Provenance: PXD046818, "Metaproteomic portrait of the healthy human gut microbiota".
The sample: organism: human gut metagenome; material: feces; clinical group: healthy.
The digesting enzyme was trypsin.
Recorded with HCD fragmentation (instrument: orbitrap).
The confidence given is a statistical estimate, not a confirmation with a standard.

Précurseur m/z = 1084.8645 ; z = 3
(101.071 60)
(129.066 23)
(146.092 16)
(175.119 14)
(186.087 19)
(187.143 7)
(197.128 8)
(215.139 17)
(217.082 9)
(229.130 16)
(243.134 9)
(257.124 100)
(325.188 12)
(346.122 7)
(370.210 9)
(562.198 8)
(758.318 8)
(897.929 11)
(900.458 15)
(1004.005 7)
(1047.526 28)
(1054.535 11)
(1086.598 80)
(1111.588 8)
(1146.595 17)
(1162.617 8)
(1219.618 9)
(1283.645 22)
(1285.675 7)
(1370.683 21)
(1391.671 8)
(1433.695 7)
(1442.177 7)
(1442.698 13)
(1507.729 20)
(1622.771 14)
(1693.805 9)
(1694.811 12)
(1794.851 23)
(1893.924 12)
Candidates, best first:
1. AGQLTSEEDTLTLVTADHSHVFSFGGYTLR (prob. 99%)
PTMs: none; Elemental formula: C143H218N38O49; Theoretical neutral mass: 3251.5735 Da; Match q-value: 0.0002
Identified fragments:
* 101.071 = a2
* 129.066 = b2
* 175.119 = y1
* 186.087 = int(GQ)
* 187.143 = int(LT-CO)
* 197.128 = int(LT-H2O)
* 215.139 = int(LT)
* 217.082 = int(SE)
* 229.130 = a3
* 257.124 = b3
* 346.122 = int(SEE)
* 370.210 = b4
* 897.929 = y16^2+
* 900.458 = y8
* 1004.005 = y18^2+
* 1047.526 = y9
* 1054.535 = y19^2+
* 1146.595 = y10
* 1283.645 = y11
* 1370.683 = y12
* 1391.671 = y25^2+
* 1433.695 = y26-NH3^2+
* 1507.729 = y13
* 1622.771 = y14
* 1693.805 = y15
* 1694.811 = y15 M+1
* 1794.851 = y16
* 1893.924 = y17